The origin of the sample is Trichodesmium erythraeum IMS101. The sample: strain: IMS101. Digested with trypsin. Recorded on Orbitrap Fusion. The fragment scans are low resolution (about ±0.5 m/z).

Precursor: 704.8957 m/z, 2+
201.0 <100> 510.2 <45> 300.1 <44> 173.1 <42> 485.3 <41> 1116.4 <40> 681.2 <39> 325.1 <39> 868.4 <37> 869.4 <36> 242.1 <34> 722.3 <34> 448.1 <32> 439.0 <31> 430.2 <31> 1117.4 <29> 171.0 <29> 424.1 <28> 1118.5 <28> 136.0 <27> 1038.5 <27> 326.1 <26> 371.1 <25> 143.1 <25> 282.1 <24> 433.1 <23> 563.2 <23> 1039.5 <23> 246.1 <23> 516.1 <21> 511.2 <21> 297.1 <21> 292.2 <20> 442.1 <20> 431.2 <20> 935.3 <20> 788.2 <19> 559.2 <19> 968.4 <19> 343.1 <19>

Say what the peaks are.
246.1 y2 +VK
430.2 y4 +AL
868.4 y7 +FYQ
1038.5 y9 +AV
201.0 b2 +AE
300.1 b3 +V
371.1 b4 +A
442.1 b5 +A
282.1 b3-H2O
424.1 b5-H2O
173.1 a2
343.1 a4
136.0 immonium Y

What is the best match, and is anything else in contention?
1. AEVAAVFYQALVK | 0.99

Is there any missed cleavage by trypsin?
No missed sites.

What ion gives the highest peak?
Peak m/z 201.0 -> b2: the first 2 residues (AE), charge 1+.